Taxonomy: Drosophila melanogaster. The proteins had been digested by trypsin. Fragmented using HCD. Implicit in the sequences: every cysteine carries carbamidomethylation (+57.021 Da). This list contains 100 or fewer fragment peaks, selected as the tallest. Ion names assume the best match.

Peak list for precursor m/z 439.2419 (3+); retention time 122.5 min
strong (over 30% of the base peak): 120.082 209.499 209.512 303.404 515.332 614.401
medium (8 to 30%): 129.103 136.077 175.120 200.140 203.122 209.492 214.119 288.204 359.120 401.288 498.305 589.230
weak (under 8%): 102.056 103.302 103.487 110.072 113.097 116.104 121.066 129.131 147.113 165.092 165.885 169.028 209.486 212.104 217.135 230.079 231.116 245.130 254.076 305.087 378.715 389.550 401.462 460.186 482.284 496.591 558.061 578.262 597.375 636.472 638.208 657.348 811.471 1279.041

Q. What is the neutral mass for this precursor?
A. The m/z less the proton mass (1.00728), all multiplied by 3, is 1314.704 Da.

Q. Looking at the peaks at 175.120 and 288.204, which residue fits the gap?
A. With a residue mass of 113.084, leucine or isoleucine (L/I) matches the gap of 113.084.

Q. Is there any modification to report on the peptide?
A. The answer is no.

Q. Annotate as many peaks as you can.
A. 175.120 = y1 +R, 288.204 = y2 +L, 401.288 = y3 +I, 515.332 = y4 +N, 614.401 = y5 +V, 231.116 = b2 +MV, 460.186 = b4 +DN, 589.230 = b5 +E, 498.305 = y4-NH3, 597.375 = y5-NH3, 203.122 = a2, 359.120 = internal DNE, 102.056 = imm(E)

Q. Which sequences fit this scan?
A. MVDNEIVNILR
P(correct): 0.99
Alternatives: none in contention